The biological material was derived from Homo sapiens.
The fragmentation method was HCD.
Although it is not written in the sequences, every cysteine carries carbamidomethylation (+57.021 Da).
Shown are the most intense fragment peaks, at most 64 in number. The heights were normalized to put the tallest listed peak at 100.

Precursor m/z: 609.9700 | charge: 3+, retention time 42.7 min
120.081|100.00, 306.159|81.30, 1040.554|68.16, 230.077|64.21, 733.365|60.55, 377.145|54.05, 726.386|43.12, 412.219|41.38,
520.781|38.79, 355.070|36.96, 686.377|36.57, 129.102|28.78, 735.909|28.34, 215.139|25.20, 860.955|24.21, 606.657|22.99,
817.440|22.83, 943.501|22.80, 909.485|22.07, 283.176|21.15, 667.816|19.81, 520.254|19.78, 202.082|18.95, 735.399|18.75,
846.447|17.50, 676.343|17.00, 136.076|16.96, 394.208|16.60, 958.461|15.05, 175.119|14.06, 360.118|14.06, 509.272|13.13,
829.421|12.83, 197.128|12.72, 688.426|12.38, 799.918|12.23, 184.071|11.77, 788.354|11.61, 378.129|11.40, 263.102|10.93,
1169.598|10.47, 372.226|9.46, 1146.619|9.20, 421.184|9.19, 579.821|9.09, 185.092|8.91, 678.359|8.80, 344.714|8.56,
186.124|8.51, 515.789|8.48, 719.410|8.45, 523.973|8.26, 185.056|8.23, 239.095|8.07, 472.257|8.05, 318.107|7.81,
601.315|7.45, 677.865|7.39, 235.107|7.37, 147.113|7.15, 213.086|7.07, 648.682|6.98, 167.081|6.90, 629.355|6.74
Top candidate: NDFPGKEPPLGGVVDMR
ID confidence: 0.99
Runners-up: none found
Mods: none | Elemental formula: C80H126N22O25S | Precursor mass error: -5.7 ppm | Intensity explained: 61% | Cleavages seen: 13 of 16 | Taxon: Homo sapiens | Precursor neutral mass: 1826.888 Da
Labelled peaks:
| m/z | ion |
|---|---|
| 120.081 | imm. F |
| 175.119 | y1 |
| 186.124 | internal-GK |
| 202.082 | a2 |
| 230.077 | b2 |
| 235.107 | internal-DF-CO |
| 263.102 | internal-DF |
| 283.176 | internal-PGK |
| 306.159 | y2 |
| 360.118 | b3-NH3 |
| 377.145 | b3 |
| 412.219 | internal-PGKE |
| 421.184 | y3 |
| 472.257 | y9(2+) |
| 509.272 | internal-PGKEP |
| 520.254 | y4 |
| 520.781 | y10(2+) |
| 601.315 | y5-H2O |
| 676.343 | y6 |
| 677.865 | y13(2+) |
| 726.386 | y14(2+) |
| 733.365 | y7 |
| 788.354 | b7 |
| 799.918 | y15(2+) |
| 829.421 | y8-NH3 |
| 846.447 | y8 |
| 943.501 | y9 |
| 1040.554 | y10 |
| 1169.598 | y11 |